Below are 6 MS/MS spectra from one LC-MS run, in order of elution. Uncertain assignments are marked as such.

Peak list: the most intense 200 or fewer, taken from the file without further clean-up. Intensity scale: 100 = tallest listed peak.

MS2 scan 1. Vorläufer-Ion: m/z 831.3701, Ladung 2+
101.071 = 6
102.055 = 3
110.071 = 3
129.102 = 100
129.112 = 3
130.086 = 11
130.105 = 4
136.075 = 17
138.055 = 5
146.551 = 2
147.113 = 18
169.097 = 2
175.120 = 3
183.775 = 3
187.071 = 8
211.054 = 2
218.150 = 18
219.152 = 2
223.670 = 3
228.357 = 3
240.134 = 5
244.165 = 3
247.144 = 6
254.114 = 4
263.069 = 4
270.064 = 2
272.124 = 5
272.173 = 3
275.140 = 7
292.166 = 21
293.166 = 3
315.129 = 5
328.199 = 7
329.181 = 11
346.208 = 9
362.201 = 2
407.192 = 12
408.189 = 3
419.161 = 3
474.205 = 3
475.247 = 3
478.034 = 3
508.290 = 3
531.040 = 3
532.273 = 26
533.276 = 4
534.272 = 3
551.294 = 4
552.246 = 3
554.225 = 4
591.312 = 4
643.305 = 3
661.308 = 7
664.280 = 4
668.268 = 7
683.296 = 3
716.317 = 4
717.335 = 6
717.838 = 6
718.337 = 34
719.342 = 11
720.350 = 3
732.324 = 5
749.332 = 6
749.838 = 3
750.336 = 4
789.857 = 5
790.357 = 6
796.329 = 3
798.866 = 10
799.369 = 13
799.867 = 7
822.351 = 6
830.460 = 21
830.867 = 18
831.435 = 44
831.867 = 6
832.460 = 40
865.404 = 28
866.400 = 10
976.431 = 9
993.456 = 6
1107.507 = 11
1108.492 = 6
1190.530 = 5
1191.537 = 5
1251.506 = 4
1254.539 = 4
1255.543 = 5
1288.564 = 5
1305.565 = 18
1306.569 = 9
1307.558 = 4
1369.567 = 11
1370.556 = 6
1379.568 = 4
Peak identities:
- y1, 147.113
- y2, 218.150
- y3, 346.208
- y4, 475.247
- y5, 532.273
- y6, 661.308
- y7, 718.337
- y8, 865.404
- y9, 993.456
- y10, 1107.507
- y11, 1254.539
- y12, 1369.567
- y13++, 749.332
- b2, 292.166
- b3, 407.192
- b4, 554.225
- b5, 668.268
- b6, 796.329
- y1-H2O, 129.102
- y1-NH3, 130.086
- y3-H2O, 328.199
- y3-NH3, 329.181
- y6-H2O, 643.305
- y9-NH3, 976.431
- y12-CH4SO, 1305.565
- y13-CH4SO++, 717.335
- b2-NH3, 275.140
- p-CH4SO++, 798.866
- p-NH3++, 822.351
- p++, 830.867
- int(GE), 187.071
- int(DM[+15.9949]), 263.069
- int(GEQ), 315.129
- Q immonium, 101.071
- E immonium, 102.055
- Y immonium, 136.075
- y1-H2O isotope, 130.105
- y2 isotope, 219.152
- y5 isotope, 533.276
- y13-CH4SO++ isotope, 717.838
- y7 isotope, 719.342
- y7 2nd isotope, 720.350
- y13++ isotope, 749.838
- y13++ 2nd isotope, 750.336
- p-CH4SO++ isotope, 799.369
- p-CH4SO++ 2nd isotope, 799.867
- y11 isotope, 1255.543
- y12-CH4SO isotope, 1306.569
Peptide call: YKDM[+15.9949]NQFGEGEQAK selected as M+1
Match confidence: 0.99
Formula: C70H105N19O26S

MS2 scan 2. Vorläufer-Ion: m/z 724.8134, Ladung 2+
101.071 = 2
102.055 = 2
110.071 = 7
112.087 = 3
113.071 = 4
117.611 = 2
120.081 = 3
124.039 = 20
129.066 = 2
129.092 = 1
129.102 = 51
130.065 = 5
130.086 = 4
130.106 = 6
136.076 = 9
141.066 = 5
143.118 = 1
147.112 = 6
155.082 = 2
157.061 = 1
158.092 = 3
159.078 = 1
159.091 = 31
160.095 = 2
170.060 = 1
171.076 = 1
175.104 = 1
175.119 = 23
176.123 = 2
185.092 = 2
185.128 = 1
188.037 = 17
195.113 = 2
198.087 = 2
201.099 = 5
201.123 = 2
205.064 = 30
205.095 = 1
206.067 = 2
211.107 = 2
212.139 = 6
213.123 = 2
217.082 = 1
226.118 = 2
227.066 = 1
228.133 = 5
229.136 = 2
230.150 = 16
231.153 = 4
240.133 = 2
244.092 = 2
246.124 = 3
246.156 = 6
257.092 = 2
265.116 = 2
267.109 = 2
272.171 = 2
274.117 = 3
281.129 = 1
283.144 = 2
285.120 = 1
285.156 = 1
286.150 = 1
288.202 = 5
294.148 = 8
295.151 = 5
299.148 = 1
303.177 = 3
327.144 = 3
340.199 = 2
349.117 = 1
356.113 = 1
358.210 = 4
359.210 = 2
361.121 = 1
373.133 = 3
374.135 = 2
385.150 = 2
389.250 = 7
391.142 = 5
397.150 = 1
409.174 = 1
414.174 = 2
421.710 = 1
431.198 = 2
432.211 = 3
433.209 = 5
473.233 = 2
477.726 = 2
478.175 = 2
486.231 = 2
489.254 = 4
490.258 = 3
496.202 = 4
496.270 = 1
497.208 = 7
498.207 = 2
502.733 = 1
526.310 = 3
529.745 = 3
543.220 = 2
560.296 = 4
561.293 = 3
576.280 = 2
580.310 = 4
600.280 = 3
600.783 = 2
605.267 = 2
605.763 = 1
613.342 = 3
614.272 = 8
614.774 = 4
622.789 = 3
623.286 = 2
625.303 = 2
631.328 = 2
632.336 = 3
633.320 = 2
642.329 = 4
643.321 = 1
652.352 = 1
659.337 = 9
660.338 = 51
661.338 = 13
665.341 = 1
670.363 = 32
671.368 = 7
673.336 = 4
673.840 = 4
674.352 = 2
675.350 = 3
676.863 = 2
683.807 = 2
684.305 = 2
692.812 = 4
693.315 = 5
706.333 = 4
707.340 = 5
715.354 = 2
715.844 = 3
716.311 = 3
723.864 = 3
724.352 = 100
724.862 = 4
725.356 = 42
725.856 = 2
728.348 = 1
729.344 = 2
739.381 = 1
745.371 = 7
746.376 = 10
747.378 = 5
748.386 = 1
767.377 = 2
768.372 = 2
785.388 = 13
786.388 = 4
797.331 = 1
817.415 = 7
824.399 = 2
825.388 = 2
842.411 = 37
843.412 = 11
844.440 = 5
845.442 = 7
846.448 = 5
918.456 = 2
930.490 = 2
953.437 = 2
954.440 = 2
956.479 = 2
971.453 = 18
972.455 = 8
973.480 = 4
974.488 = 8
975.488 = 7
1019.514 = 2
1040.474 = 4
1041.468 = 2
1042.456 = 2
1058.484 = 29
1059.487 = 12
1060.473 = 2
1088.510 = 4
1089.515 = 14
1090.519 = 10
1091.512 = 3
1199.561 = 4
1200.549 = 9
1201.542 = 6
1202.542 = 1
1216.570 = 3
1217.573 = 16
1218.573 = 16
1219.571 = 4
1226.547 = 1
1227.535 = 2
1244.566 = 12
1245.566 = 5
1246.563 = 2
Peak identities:
- y1, 175.119
- y2, 288.202
- y3, 389.250
- y4, 526.310
- y5, 613.342
- y6, 670.363
- y7, 785.388
- y8, 842.411
- y8++, 421.710
- y9, 971.453
- y9++, 486.231
- y10, 1058.484
- y10++, 529.745
- y11, 1244.566
- y11++, 622.789
- b2, 205.064
- b3, 391.142
- b4, 478.175
- y1-NH3, 158.092
- y6-H2O, 652.352
- y7-H2O, 767.377
- y8-H2O, 824.399
- y8-NH3, 825.388
- y9-H2O, 953.437
- y10-H2O, 1040.474
- y11-H2O, 1226.547
- y11-NH3, 1227.535
- y11-NH3++, 614.272
- b2-CH4SO, 141.066
- b3-CH4SO, 327.144
- b3-H2O, 373.133
- b4-CH4SO, 414.174
- b5-CH4SO, 543.220
- p-CH4SO++, 692.812
- int(N[+0.9840]GSH), 397.150
- E immonium, 102.055
- H immonium, 110.071
- R-NH3 immonium, 112.087
- W immonium, 159.091
- W immonium isotope, 160.095
- y1 isotope, 176.123
- b2 isotope, 206.067
- y11-NH3++ isotope, 614.774
- y11++ isotope, 623.286
- y6 isotope, 671.368
- p-CH4SO++ isotope, 693.315
- y7 isotope, 786.388
- y8 isotope, 843.412
- y9-H2O isotope, 954.440
- y9 isotope, 972.455
- y10 isotope, 1059.487
- y11 isotope, 1245.566
- y11 2nd isotope, 1246.563
Peptide call: GM[+15.9949]WSEGN[+0.9840]GSHTIR
Match confidence: 0.99
Formula: C59H89N19O22S

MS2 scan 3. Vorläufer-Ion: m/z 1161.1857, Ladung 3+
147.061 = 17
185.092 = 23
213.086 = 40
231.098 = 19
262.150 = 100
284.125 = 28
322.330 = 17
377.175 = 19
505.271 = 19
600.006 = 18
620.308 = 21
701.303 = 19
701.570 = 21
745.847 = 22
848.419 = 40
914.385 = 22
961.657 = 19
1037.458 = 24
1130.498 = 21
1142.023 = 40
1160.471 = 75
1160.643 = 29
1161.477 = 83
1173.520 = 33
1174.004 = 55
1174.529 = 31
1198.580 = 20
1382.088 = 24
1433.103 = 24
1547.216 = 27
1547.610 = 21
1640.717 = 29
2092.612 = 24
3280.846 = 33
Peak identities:
- y2, 262.150
- y3, 377.175
- y4, 505.271
- y5, 620.308
- y17++, 914.385
- y19++, 1037.458
- y21++, 1130.498
- y22++, 1174.004
- y26++, 1382.088
- y29++, 1547.216
- b2, 231.098
- b2-H2O, 213.086
- b3-H2O, 284.125
- b7-H2O, 701.303
Peptide call: ETASQTTSSEISSVM[+15.9949]VGETEASSSSQ[+0.9840]DKDKDSR
Match confidence: 0.50
Runners-up: ETASQTTSSEISSVM[+15.9949]VGETEASSSSQDKDKDSR selected as M+1 (0.25)
The 1 Da shift has two readings: isotope or deamidation.

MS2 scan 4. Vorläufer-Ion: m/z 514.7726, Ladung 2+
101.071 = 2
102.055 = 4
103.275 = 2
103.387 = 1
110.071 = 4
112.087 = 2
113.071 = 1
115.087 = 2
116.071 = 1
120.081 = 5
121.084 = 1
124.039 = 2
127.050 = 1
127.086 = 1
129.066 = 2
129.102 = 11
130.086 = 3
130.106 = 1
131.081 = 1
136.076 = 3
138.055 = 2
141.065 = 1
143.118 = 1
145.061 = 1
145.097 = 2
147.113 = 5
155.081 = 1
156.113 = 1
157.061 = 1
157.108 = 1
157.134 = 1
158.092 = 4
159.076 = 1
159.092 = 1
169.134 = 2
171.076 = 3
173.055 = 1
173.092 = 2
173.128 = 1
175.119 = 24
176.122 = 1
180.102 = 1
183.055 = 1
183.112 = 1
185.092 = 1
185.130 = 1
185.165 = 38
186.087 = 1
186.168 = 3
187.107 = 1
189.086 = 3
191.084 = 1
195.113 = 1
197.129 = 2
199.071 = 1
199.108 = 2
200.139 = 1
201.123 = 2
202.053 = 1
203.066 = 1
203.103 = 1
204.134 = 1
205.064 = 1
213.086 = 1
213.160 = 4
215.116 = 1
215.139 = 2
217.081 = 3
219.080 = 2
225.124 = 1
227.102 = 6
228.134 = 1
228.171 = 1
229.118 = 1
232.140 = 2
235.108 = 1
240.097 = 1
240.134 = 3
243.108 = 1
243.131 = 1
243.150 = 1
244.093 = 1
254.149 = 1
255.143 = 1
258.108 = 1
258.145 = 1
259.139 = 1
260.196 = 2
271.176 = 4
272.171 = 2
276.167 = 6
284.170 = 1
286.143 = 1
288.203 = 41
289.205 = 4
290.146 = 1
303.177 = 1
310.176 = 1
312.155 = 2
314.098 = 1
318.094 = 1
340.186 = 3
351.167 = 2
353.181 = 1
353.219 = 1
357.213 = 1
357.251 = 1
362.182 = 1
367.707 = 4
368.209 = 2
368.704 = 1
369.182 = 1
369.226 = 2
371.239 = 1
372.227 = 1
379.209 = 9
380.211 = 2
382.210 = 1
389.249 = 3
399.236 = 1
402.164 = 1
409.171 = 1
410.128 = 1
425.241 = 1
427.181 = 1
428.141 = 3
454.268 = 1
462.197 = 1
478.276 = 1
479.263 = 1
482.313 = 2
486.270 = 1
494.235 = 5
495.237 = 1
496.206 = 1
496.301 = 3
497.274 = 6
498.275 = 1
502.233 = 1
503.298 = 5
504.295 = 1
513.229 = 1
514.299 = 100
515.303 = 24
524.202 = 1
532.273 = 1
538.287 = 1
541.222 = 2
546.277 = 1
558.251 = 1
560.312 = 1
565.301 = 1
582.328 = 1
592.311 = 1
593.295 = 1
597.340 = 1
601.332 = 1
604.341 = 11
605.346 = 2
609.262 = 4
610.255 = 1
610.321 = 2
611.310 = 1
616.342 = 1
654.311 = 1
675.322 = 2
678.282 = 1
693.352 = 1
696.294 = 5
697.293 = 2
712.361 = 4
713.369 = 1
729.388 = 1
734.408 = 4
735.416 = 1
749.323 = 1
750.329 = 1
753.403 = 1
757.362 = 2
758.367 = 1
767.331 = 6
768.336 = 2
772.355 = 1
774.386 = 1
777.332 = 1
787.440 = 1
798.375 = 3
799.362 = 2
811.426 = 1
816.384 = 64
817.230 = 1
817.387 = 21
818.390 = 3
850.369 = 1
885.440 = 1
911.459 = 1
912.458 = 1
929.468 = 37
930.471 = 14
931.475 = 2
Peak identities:
- y1, 175.119
- y2, 276.167
- y3, 389.249
- y4, 503.298
- y5, 604.341
- y7, 816.384
- y8, 929.468
- b2, 213.160
- b3, 310.176
- y1-H2O, 157.108
- y1-NH3, 158.092
- y2-NH3, 259.139
- y3-H2O, 371.239
- y3-NH3, 372.227
- y4-NH3, 486.270
- y7-H2O, 798.375
- y7-NH3, 799.362
- y8-H2O, 911.459
- a2, 185.165
- int(DT-CO), 189.086
- int(IT-H2O), 197.129
- int(DT-H2O), 199.071
- int(NI-CO), 200.139
- int(IT), 215.139
- int(DT), 217.081
- int(NI), 228.134
- int(D[-18.0106]DT), 314.098
- int(ID[-18.0106]DT), 427.181
- int(D[-18.0106]DTN), 428.141
- R-NH3 immonium, 112.087
- y1 isotope, 176.122
- a2 isotope, 186.168
- y5 isotope, 605.346
- y7 isotope, 817.387
- y7 2nd isotope, 818.390
- y8-H2O isotope, 912.458
- y8 isotope, 930.471
- y8 2nd isotope, 931.475
Peptide call: VID[-18.0106]DTNITR
Match confidence: 0.65
Runners-up: VIDD[-18.0106]TNITR (0.25)
The site of the modification is ambiguous.

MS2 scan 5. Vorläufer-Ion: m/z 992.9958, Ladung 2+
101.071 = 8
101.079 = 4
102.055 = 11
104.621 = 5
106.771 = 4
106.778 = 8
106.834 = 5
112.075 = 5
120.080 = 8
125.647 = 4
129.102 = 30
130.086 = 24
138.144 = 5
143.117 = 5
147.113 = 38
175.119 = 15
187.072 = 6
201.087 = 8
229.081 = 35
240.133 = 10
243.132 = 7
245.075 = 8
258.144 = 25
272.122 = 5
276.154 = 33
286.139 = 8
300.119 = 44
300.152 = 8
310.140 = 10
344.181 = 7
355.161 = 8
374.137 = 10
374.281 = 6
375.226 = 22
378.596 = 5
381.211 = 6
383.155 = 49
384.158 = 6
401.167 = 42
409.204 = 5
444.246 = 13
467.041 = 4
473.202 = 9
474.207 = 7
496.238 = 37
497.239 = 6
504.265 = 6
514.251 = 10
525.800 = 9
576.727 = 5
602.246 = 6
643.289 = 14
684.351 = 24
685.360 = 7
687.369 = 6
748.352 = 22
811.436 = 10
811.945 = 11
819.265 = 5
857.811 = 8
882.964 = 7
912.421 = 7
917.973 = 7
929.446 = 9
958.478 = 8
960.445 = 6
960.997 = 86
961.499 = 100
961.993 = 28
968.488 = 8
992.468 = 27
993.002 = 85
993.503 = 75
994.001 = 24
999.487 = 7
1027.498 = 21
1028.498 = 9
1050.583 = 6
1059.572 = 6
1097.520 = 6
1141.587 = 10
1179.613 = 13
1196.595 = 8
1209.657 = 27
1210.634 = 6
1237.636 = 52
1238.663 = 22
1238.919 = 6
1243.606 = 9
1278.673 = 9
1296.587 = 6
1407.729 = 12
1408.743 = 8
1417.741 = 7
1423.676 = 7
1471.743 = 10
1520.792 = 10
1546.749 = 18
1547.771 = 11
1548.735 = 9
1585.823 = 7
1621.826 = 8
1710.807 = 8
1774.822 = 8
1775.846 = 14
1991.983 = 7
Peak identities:
- y1, 147.113
- y2, 276.154
- y3, 375.226
- y4, 504.265
- y6, 748.352
- y8, 958.478
- y12, 1471.743
- b2, 229.081
- b3, 300.119
- b4, 401.167
- b5, 514.251
- b6, 643.289
- b9, 1027.498
- b11, 1237.636
- y1-H2O, 129.102
- y1-NH3, 130.086
- y2-H2O, 258.144
- y6-CH4SO, 684.351
- b4-H2O, 383.155
- b5-H2O, 496.238
- a2, 201.087
- a3, 272.122
- p-CH4SO++, 960.997
- p++, 993.002
- int(LE), 243.132
- int(TLE), 344.181
- int(PM[+15.9949]E), 374.137
- int(PM[+15.9949]EV), 473.202
- int(PM[+15.9949]EVE), 602.246
- E immonium, 102.055
- b4-H2O isotope, 384.158
- b5-H2O isotope, 497.239
- y6-CH4SO isotope, 685.360
- p-CH4SO++ isotope, 961.499
- p-CH4SO++ 2nd isotope, 961.993
- p++ isotope, 993.503
- p++ 2nd isotope, 994.001
- b9 isotope, 1028.498
Peptide call: [+27.9949]-EAATLEVERPLPM[+15.9949]EVEK
Match confidence: 0.90
Formula: C85H141N21O31S

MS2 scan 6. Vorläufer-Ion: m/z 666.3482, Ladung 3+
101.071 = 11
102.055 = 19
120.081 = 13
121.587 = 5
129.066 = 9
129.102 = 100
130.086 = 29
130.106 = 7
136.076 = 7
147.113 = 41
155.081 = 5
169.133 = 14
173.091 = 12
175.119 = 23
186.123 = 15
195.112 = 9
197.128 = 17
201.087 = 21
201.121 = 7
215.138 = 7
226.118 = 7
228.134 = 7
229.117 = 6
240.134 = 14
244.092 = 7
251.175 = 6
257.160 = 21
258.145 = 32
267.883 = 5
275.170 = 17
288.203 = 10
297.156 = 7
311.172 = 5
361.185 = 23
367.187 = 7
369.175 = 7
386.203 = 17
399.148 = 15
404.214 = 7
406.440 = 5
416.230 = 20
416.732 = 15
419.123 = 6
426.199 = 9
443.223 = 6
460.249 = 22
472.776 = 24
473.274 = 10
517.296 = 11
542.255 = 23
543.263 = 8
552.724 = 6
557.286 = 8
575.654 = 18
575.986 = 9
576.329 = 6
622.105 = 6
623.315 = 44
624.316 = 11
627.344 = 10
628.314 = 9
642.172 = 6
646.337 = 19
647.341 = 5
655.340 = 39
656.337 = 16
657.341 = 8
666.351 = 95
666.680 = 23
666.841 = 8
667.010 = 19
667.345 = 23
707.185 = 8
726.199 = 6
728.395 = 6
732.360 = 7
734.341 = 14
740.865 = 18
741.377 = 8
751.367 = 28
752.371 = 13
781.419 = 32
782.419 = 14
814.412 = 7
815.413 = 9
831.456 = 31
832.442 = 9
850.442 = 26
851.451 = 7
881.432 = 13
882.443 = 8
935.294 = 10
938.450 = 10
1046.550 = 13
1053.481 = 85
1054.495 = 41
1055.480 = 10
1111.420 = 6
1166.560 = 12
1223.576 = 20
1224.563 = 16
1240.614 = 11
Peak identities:
- y1, 147.113
- y2, 275.170
- y3, 404.214
- y4, 517.296
- y5, 646.337
- y7, 831.456
- y7++, 416.230
- y8++, 472.776
- y11++, 623.315
- y13++, 728.395
- y15+++, 575.654
- b4, 542.255
- b5, 655.340
- b7, 881.432
- b8, 938.450
- b9, 1053.481
- b10, 1166.560
- b11, 1223.576
- b13++, 740.865
- y1-H2O, 129.102
- y1-NH3, 130.086
- y2-H2O, 257.160
- y2-NH3, 258.145
- y3-H2O, 386.203
- b13-NH3++, 732.360
- a5, 627.344
- int(GK), 186.123
- int(DL-CO), 201.121
- int(DL), 229.117
- int(PEGD), 399.148
- Q immonium, 101.071
- E immonium, 102.055
- y1-H2O isotope, 130.106
- y7++ isotope, 416.732
- y8++ isotope, 473.274
- b4 isotope, 543.263
- y15+++ isotope, 575.986
- y5 isotope, 647.341
- b7 isotope, 882.443
Peptide call: [+27.9949]-EDLRLPEGDLGKEIEQK
Match confidence: 0.80

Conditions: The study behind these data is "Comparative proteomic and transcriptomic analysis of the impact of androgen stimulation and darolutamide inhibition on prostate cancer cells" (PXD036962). Sample organism: Homo sapiens. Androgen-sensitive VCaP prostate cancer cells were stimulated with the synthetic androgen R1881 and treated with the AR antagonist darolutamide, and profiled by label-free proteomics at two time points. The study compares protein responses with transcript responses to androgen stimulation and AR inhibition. Conditions of this sample: strain: VCaP; material: prostate cancer cell line. Digestion protease: trypsin. Instrument used: Q Exactive Plus. Fragmentation used: HCD.